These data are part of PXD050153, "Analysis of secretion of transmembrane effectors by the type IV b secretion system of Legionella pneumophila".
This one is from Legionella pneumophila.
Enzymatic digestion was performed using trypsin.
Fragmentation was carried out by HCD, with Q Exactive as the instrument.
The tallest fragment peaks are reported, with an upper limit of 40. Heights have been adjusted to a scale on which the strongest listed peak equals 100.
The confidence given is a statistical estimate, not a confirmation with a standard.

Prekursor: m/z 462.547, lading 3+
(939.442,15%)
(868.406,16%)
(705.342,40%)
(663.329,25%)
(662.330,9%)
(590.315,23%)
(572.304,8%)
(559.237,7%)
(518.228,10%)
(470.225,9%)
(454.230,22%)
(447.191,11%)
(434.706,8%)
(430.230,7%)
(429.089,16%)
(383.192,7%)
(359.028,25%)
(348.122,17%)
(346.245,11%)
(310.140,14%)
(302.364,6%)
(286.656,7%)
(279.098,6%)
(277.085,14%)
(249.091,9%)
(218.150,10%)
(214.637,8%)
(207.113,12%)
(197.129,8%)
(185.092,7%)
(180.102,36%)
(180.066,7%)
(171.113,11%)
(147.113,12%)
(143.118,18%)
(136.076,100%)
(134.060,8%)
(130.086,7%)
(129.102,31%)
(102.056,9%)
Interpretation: M[+15.9949]EAVAYDEDKAK
Conf.: high, 99%
Alternatives: nothing close
Formula: C58H92N14O23S; Intensity explained: 69%; Bonds covered: 9 of 11; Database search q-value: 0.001; Observed mass: 1384.619 Da; Order taken from the database: M1-E2, E8-D9
Identified fragments:
(939.442,15%) [y8]
(868.406,16%) [y7]
(705.342,40%) [y6]
(663.329,25%) [?]
(662.330,9%) [?]
(590.315,23%) [y5]
(572.304,8%) [y5-H2O]
(559.237,7%) [?]
(518.228,10%) [b5]
(470.225,9%) [y8++]
(454.230,22%) [b5-CH4SO]
(447.191,11%) [b4]
(434.706,8%) [y7++]
(430.230,7%) [?]
(429.089,16%) [?]
(383.192,7%) [b4-CH4SO]
(359.028,25%) [?]
(348.122,17%) [b3]
(346.245,11%) [y3]
(310.140,14%) [?]
(302.364,6%) [?]
(286.656,7%) [y5-H2O++]
(279.098,6%) [YD internal]
(277.085,14%) [b2]
(249.091,9%) [a2]
(218.150,10%) [y2]
(214.637,8%) [?]
(207.113,12%) [?]
(197.129,8%) [?]
(185.092,7%) [?]
(180.102,36%) [?]
(180.066,7%) [?]
(171.113,11%) [AV internal]
(147.113,12%) [y1]
(143.118,18%) [AV-CO internal]
(136.076,100%) [imm Y]
(134.060,8%) [?]
(130.086,7%) [y1-NH3]
(129.102,31%) [y1-H2O]
(102.056,9%) [imm E]